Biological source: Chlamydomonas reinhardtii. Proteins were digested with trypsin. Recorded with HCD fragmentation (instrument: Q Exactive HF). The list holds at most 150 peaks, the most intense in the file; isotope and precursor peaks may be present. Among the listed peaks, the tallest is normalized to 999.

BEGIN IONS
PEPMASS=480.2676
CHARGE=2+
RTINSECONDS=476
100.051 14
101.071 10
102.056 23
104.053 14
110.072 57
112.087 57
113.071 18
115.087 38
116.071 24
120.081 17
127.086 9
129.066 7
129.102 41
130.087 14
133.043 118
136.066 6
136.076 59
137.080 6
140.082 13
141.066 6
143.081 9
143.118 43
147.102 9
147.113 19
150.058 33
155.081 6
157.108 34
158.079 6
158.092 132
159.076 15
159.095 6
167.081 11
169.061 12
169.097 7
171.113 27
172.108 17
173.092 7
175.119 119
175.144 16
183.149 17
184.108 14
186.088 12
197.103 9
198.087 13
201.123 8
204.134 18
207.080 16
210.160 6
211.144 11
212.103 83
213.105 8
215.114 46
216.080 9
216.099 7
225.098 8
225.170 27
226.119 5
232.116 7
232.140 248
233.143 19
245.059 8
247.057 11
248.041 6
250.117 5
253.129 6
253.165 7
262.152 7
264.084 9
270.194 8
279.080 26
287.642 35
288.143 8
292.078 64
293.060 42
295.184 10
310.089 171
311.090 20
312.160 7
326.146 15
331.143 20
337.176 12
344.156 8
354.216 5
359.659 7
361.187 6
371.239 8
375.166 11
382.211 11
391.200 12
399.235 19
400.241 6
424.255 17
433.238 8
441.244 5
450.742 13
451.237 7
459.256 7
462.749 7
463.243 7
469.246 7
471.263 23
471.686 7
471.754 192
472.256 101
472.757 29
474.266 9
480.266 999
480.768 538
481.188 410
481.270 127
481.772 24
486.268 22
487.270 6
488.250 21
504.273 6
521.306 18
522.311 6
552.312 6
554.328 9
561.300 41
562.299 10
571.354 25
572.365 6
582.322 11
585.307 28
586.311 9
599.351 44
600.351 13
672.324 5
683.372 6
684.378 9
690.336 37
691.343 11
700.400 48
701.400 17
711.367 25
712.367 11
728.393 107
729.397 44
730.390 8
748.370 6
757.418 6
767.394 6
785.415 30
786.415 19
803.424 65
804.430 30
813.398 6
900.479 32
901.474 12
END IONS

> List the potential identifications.
RLESLEGR
Probability: 0.99

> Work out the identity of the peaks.
  175.119 y1 +R
  232.140 y2 +G
  361.187 y3 +E
  474.266 y4 +L
  561.300 y5 +S
  690.336 y6 +E
  803.424 y7 +L
  270.194 b2 +RL
  399.235 b3 +E
  486.268 b4 +S
  599.351 b5 +L
  728.393 b6 +E
  785.415 b7 +G
  157.108 y1-H2O
  158.092 y1-NH3
  215.114 y2-NH3
  344.156 y3-NH3
  253.165 b2-NH3
  382.211 b3-NH3
  582.322 b5-NH3
  711.367 b6-NH3
  371.239 a3
  571.354 a5
  700.400 a6
  757.418 a7
  471.263 parent-H2O 2+
  471.754 parent-NH3 2+
  480.266 parent 2+
  201.123 int. SL
  102.056 E immonium
  112.087 R-NH3 immonium
  159.095 y1-NH3 M+1
  233.143 y2 M+1
  400.241 b3 M+1
  472.256 parent-NH3 2+ M+1
  472.757 parent-NH3 2+ M+2
  480.768 parent 2+ M+1
  481.270 parent 2+ M+2
  481.772 parent 2+ M+3
  487.270 b4 M+1
  562.299 y5 M+1
  600.351 b5 M+1
  691.343 y6 M+1
  701.400 a6 M+1
  712.367 b6-NH3 M+1
  729.397 b6 M+1
  786.415 b7 M+1
  804.430 y7 M+1

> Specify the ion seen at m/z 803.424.
The identity of the m/z 803.424 peak is y7: the last 7 residues (LESLEGR), charge 1+.

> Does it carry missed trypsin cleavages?
Cleavage was missed after R1, for a total of 1.

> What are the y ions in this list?
y1, y2, y3, y4, y5, y6 and y7.

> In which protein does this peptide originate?
Dynein beta chain, flagellar outer arm (ODA4, Q39565), residues 3422 to 3429; number of other genes with the same peptide: 1.